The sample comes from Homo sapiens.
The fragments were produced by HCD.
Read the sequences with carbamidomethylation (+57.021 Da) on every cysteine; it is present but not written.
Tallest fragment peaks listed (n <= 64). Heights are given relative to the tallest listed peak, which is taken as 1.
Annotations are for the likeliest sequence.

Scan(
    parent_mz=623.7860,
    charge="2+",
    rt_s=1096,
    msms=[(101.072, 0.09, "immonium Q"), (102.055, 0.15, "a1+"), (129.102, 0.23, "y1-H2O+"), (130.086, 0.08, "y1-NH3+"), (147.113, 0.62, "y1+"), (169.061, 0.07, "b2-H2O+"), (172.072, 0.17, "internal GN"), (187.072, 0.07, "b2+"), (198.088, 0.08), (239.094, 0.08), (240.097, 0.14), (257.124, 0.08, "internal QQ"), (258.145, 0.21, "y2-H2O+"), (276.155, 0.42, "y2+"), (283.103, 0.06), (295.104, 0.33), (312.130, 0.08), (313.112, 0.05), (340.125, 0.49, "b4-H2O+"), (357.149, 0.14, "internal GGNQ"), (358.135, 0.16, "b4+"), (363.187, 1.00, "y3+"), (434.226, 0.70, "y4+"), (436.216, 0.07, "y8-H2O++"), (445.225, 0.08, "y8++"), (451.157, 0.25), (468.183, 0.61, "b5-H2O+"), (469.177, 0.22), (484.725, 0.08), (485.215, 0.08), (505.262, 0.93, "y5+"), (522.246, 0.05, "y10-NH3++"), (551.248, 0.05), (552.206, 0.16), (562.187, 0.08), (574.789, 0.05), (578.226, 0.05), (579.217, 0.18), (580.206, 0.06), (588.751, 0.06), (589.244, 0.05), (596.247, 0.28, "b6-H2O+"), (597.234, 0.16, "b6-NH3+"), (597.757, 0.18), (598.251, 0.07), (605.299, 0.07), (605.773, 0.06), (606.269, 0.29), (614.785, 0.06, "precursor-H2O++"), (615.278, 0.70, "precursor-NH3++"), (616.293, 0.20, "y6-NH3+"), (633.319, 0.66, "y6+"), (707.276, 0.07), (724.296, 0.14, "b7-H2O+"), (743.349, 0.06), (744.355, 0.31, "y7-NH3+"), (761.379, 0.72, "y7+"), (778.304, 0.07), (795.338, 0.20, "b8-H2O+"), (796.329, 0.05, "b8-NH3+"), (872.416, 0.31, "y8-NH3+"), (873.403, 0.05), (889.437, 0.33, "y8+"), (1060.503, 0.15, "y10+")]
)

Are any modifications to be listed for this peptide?
The answer is no.

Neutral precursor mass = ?
That works out to 1245.557 Da: (m/z − 1.00728) × 2.

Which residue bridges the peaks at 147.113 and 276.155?
The spacing of 129.042 matches glutamate (E), whose residue mass is 129.043.

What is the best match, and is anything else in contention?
{"EGGNQQQAASEK": "99%"}

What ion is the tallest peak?
The identity of the m/z 363.187 peak is y3+: the last 3 residues (SEK), charge 1+.

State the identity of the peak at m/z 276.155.
The peak at m/z 276.155 is y2+: the last 2 residues (EK), charge 1+.

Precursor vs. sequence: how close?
-0.9 ppm, based on a calculated m/z of 623.7866.

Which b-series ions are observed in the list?
b2 and b4.